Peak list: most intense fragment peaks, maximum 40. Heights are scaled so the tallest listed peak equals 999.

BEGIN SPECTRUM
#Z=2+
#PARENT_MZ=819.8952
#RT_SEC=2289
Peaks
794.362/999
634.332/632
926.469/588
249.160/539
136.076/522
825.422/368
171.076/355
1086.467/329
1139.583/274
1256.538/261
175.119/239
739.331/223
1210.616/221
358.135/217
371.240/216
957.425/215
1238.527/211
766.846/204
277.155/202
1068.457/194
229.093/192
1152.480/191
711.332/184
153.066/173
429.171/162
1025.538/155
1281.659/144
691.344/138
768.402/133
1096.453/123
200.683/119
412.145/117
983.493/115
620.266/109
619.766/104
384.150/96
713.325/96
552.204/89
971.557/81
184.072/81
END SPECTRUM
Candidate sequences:
1. [Carbamidomethyl]-GNEAANVTGPNGEPVR 0.55
2. something unlisted 0.45
Neutral mass: 1637.776 Da
Peaks accounted for: 175.119 [y1], 371.240 [y3], 768.402 [y7], 825.422 [y8], 926.469 [y9], 1025.538 [y10], 1139.583 [y11], 1210.616 [y12], 1281.659 [y13], 229.093 [b2], 358.135 [b3], 429.171 [b4], 713.325 [b7], 412.145 [b4-NH3]

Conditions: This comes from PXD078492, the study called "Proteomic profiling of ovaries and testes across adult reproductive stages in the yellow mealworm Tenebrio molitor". The sample analysed here came from Tenebrio molitor. Sample conditions: material: ovary; time: 1 days post-eclosion. Digestion protease: trypsin. Spectra from Q Exactive HF, fragmentation method HCD.